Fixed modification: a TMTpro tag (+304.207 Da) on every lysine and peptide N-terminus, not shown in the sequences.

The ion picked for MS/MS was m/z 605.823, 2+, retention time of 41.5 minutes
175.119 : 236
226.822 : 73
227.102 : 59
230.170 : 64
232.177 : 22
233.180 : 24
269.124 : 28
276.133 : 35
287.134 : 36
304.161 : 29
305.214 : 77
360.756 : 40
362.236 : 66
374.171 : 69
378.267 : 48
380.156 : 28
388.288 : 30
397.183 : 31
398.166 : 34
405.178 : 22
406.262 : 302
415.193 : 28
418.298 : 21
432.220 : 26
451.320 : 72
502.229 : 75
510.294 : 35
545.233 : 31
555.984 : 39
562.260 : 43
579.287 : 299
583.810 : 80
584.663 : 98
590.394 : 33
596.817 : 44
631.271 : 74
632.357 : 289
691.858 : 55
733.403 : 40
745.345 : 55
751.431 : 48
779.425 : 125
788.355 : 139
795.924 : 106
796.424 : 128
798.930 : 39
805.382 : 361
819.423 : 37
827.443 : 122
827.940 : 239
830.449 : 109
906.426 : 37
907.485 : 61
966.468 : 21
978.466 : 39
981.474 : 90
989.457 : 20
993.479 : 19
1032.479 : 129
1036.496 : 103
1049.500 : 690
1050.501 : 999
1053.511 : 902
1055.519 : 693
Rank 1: TPEFQER
How sure: high
Close rivals: nothing close
Bonds covered: 5 of 6
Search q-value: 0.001
Protein match: Protein translocase subunit SecA (secA, Q6MR29)
Location: 47-53
Taxon: Bdellovibrio bacteriovorus
Measured neutral mass: 1209.631 Da
Ions assigned:
175.119 : 236 <y1>
226.822 : 73 <unknown>
227.102 : 59 <unknown>
230.170 : 64 <unknown>
232.177 : 22 <unknown>
233.180 : 24 <unknown>
269.124 : 28 <unknown>
276.133 : 35 <unknown>
287.134 : 36 <y2-NH3>
304.161 : 29 <y2>
305.214 : 77 <tag ion>
360.756 : 40 <unknown>
362.236 : 66 <unknown>
374.171 : 69 <PEF internal>
378.267 : 48 <a1>
380.156 : 28 <unknown>
388.288 : 30 <unknown>
397.183 : 31 <unknown>
398.166 : 34 <unknown>
405.178 : 22 <EFQ internal>
406.262 : 302 <b1>
415.193 : 28 <y3-NH3>
418.298 : 21 <unknown>
432.220 : 26 <y3>
451.320 : 72 <unknown>
502.229 : 75 <PEFQ internal>
510.294 : 35 <unknown>
545.233 : 31 <unknown>
555.984 : 39 <unknown>
562.260 : 43 <y4-NH3>
579.287 : 299 <y4>
583.810 : 80 <unknown>
584.663 : 98 <unknown>
590.394 : 33 <unknown>
596.817 : 44 <prec-H2O^2>
631.271 : 74 <PEFQE internal>
632.357 : 289 <b3>
691.858 : 55 <unknown>
733.403 : 40 <unknown>
745.345 : 55 <unknown>
751.431 : 48 <a4>
779.425 : 125 <b4>
788.355 : 139 <y6-NH3>
795.924 : 106 <unknown>
796.424 : 128 <unknown>
798.930 : 39 <unknown>
805.382 : 361 <y6>
819.423 : 37 <unknown>
827.443 : 122 <unknown>
827.940 : 239 <unknown>
830.449 : 109 <unknown>
906.426 : 37 <unknown>
907.485 : 61 <b5>
966.468 : 21 <unknown>
978.466 : 39 <unknown>
981.474 : 90 <unknown>
989.457 : 20 <unknown>
993.479 : 19 <unknown>
1032.479 : 129 <unknown>
1036.496 : 103 <unknown>
1049.500 : 690 <unknown>
1050.501 : 999 <unknown>
1053.511 : 902 <unknown>
1055.519 : 693 <unknown>

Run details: Sample organism: Bdellovibrio bacteriovorus HD100. Proteins were subjected to digestion with trypsin. The instrument used was Orbitrap Fusion Lumos.